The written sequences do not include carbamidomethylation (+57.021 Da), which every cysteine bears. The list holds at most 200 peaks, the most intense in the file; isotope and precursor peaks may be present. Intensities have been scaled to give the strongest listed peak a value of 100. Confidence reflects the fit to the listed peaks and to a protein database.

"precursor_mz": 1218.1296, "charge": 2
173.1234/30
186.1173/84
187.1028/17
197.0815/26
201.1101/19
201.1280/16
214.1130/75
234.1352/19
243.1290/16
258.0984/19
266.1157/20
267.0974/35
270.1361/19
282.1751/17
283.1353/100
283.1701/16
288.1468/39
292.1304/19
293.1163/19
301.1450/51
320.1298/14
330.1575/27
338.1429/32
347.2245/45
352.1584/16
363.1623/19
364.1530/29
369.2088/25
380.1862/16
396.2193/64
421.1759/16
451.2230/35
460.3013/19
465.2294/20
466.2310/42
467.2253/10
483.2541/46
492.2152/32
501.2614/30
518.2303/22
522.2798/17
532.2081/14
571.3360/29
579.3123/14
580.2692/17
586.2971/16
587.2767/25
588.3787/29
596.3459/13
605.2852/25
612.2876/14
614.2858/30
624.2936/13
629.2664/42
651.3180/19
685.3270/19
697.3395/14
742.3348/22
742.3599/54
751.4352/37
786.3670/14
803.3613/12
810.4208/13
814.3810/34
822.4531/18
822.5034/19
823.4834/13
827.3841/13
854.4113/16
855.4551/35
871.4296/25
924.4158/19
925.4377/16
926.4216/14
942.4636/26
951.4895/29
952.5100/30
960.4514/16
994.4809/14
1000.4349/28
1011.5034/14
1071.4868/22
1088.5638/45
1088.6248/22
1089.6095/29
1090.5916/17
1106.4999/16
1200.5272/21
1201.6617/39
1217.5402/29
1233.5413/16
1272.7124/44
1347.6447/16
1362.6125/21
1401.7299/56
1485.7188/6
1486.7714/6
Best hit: NVSLSIEQYEAIHEAYQILSK (99%)
Modifications: none; Intensity explained: 36%; Protein: HopQ (hopQ, Q3KRW4); Location: 175-195; Protein's organism: Helicobacter pylori; Observed mass: 2434.245 Da
Interpreted peaks: 214.1130 -> b2, 283.1353 -> b3-H2O, 301.1450 -> b3, 338.1429 -> int(HEA), 347.2245 -> y3, 363.1623 -> int(AYQ), 396.2193 -> b4-H2O, 460.3013 -> y4, 483.2541 -> b5-H2O, 501.2614 -> b5, 571.3360 -> y5-NH3, 588.3787 -> y5, 596.3459 -> b6-H2O, 751.4352 -> y6, 822.4531 -> y7, 854.4113 -> b8-NH3, 871.4296 -> b8, 951.4895 -> y8, 1011.5034 -> y17^2+, 1088.5638 -> y9, 1201.6617 -> y10, 1272.7124 -> y11, 1347.6447 -> b12, 1401.7299 -> y12

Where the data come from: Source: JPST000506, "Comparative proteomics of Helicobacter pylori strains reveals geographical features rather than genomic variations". Sample details: organism: Helicobacter pylori. Proteolytic enzyme: trypsin.